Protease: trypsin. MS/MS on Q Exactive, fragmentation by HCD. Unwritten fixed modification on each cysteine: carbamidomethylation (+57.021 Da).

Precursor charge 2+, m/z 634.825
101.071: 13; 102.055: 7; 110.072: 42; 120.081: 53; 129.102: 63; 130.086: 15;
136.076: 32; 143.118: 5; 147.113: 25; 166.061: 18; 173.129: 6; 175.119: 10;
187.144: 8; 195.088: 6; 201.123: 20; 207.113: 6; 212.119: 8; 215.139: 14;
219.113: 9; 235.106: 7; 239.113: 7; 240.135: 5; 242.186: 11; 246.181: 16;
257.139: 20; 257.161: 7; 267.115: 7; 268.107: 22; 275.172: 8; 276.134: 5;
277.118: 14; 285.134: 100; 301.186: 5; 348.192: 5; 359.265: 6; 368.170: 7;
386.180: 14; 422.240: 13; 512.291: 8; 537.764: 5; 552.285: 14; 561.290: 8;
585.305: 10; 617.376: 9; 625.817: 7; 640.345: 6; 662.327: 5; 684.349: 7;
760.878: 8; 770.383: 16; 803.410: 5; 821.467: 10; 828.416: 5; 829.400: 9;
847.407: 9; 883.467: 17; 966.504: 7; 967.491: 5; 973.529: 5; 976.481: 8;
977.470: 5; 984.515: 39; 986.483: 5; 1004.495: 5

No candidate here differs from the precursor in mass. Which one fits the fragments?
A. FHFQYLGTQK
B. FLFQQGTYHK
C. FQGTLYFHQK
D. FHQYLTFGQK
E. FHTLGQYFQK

Choice E, FHTLGQYFQK.

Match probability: 0.99
Peak annotations: 101.071 [immonium Q], 110.072 [immonium H], 120.081 [immonium F], 129.102 [y1-H2O], 130.086 [y1-NH3], 136.076 [immonium Y], 147.113 [y1], 187.144 [internal TL-CO], 215.139 [internal TL], 239.113 [internal HT], 257.139 [a2], 257.161 [y2-H2O], 275.172 [y2], 276.134 [internal FQ], 285.134 [b2], 368.170 [b3-H2O], 386.180 [b3], 422.240 [y3], 552.285 [y9-H2O^2], 561.290 [y9^2], 585.305 [y4], 625.817 [precursor-H2O^2], 684.349 [b6], 770.383 [y6], 829.400 [b7-H2O], 847.407 [b7], 883.467 [y7], 966.504 [y8-H2O], 967.491 [y8-NH3], 984.515 [y8]